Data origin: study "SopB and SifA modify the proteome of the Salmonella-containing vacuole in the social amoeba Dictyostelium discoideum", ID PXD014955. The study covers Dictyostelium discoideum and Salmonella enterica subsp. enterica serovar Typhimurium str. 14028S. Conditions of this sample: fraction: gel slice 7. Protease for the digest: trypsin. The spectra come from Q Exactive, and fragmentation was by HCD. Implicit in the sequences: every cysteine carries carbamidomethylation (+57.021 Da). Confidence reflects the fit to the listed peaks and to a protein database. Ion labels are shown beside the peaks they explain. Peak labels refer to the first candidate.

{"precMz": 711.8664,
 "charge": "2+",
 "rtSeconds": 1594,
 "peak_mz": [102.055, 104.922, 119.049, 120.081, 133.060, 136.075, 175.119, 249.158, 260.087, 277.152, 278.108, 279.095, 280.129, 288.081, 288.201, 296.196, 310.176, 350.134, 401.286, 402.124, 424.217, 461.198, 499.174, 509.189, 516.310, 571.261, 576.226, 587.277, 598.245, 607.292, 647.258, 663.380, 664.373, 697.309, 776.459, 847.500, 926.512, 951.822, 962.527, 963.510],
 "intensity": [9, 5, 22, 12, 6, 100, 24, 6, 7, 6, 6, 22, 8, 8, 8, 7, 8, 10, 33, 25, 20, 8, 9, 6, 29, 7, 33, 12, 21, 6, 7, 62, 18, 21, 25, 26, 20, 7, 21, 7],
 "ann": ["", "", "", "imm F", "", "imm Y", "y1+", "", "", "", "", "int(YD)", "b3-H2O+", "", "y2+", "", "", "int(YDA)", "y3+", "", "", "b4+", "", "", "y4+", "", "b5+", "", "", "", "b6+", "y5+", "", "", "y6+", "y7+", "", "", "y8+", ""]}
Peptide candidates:
1. (pyro)-QSVYDAIFDLIR [confident, 99%]
Mods: cyclisation to pyroglutamate on the N-terminus; Theoretical neutral mass: 1421.7191 Da; Explained intensity: 61%; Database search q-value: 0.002